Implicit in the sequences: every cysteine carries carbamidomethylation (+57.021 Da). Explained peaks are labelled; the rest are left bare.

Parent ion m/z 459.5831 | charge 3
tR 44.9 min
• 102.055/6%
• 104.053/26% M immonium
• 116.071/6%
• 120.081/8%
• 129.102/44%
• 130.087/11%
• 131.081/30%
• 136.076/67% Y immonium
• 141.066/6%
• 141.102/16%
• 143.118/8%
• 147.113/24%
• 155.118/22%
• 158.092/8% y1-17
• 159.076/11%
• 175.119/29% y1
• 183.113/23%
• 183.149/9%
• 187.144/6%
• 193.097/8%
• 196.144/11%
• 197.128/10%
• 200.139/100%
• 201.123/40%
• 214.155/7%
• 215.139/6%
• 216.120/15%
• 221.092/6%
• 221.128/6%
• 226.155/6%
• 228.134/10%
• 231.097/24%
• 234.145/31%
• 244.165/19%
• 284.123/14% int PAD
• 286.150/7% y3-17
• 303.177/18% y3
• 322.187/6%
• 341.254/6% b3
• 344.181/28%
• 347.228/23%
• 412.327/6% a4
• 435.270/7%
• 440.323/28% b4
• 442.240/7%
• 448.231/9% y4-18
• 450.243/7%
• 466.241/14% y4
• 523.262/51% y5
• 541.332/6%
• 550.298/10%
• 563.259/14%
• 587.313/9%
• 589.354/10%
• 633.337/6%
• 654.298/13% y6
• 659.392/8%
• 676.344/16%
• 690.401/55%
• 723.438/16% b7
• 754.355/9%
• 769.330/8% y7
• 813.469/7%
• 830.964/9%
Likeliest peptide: KLVVPADMGYGAR
Conf.: 99%
PTMs: none
Molecular formula: C61H101N17O17S
Monoisotopic mass: 1375.7282 Da
Precursor error: -0.5 ppm
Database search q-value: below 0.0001
Protein match: peptidylprolyl isomerase (DPMN_095461, A0A9D4L7M0)
Protein positions: 102-114
Taxon: Dreissena polymorpha
Order not shown by the fragments: K1-V3, P5-A6, G11-A12

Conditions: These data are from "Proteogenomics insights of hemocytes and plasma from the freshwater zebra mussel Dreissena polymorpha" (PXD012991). Species: Dreissena polymorpha. Proteins were cut into peptides with trypsin. Note that the instrument was Q Exactive.